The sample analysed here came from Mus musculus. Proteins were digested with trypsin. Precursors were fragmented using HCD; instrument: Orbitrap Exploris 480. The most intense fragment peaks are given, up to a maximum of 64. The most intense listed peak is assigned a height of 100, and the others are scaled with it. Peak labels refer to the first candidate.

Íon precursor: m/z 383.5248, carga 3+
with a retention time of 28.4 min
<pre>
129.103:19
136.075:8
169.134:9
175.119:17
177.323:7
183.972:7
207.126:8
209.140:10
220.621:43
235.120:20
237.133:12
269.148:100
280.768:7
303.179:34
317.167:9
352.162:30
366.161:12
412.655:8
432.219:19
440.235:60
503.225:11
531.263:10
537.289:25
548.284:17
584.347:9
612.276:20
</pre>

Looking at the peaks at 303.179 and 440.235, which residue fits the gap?
Gap of 137.056 observed, consistent with residue mass 137.059 for histidine (H).

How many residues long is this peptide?
9 residues in total.

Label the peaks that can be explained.
175.119 y1 +R | 303.179 y2 +Q | 440.235 y3 +H | 220.621 y3^2 | 537.289 y4 +P | 269.148 y4^2 | 612.276 b5 | 548.284 b5-64 | 207.126 internal PH-28 | 209.140 internal HV-28 | 235.120 internal PH | 237.133 internal HV | 352.162 internal HVD

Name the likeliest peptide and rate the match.
1. M(ox)LHVDPHQR, 90%

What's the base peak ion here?
Ion: y4^2. m/z: 269.148. Corresponds to the last 4 residues (PHQR), charge 2+.

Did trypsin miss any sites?
There are none.

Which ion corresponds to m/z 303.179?
Ion: y2. m/z: 303.179. Corresponds to the last 2 residues (QR), charge 1+.

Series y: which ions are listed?
y1, y2, y3 and y4.